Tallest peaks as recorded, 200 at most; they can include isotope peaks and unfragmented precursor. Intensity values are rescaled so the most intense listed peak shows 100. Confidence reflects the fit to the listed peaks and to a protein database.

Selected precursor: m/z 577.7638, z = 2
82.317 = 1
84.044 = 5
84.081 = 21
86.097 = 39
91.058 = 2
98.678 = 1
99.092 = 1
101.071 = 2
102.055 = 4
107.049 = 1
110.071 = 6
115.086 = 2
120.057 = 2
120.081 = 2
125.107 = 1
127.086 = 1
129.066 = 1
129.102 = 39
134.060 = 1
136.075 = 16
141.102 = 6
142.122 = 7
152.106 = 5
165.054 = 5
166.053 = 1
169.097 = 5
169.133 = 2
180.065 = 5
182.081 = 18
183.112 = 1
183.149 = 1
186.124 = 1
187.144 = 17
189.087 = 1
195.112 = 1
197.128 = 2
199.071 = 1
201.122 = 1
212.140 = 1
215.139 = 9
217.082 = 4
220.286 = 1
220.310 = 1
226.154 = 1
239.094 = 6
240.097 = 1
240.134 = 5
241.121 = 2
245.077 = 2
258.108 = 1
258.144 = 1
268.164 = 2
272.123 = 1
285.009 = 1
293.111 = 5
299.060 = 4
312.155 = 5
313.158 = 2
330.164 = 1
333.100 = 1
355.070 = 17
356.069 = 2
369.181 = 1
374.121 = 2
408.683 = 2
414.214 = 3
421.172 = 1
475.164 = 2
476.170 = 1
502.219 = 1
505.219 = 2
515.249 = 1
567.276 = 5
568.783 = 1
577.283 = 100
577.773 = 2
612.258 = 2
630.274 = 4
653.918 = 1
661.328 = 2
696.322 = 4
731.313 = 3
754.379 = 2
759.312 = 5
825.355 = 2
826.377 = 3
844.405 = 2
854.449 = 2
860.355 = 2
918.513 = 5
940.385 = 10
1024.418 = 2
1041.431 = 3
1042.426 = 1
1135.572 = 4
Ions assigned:
y1+	182.081
y4+	567.276
y5+	696.322
y6+	825.355
y7+	940.385
y8+	1041.431
b2+	215.139
b3+	330.164
b7+	844.405
y2-H2O+	293.111
y3-H2O+	421.172
y8-NH3+	1024.418
b2-H2O+	197.128
b3-H2O+	312.155
b7-H2O+	826.377
a2+	187.144
int. DEE	374.121
int. TDEE	475.164
imm(E-H2O)	84.044
imm(K-NH3)	84.081
imm(L/I)	86.097
imm(Q)	101.071
imm(E)	102.055
imm(Y)	136.075
b3-H2O+ 13C	313.158
int. TDEE 13C	476.170
y8+ 13C	1042.426
Putative peptide: LTDEEKQEY (0.99)
Formula: C49H75N11O21 | Calculated mass: 1153.5139 Da | Error: -0.7 ppm | Cleavages seen: 7 of 8 | From protein: SWI/SNF-related matrix-associated actin-dependent regulator of chromatin subfamily E member 1 (SMARCE1, Q969G3) | Position in protein: 107-115 | Taxon: Homo sapiens | Observed mass: 1153.513 Da

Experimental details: The specimen is from Homo sapiens. Recorded for this sample: extract: MHC class I immunoprecipitated peptides. No protease digestion was performed before the peptides were measured. The data come from orbitrap.